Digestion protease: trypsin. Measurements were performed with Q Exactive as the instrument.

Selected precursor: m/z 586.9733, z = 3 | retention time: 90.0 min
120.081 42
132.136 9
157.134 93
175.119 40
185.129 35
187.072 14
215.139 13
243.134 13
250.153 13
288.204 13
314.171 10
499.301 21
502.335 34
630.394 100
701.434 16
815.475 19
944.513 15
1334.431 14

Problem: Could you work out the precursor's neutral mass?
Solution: 1757.898 Da [(m/z − 1.00728) × 3].

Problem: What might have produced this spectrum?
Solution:
- AIELADAMENAGATLIR | 99%

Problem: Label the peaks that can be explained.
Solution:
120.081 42 unassigned
132.136 9 unassigned
157.134 93 a(2)
175.119 40 y(1)
185.129 35 b(2)
187.072 14 int(AD)
215.139 13 int(TL)
243.134 13 int(IE)
250.153 13 unassigned
288.204 13 y(2)
314.171 10 b(3)
499.301 21 unassigned
502.335 34 y(4)
630.394 100 y(6)
701.434 16 y(7)
815.475 19 y(8)
944.513 15 y(9)
1334.431 14 unassigned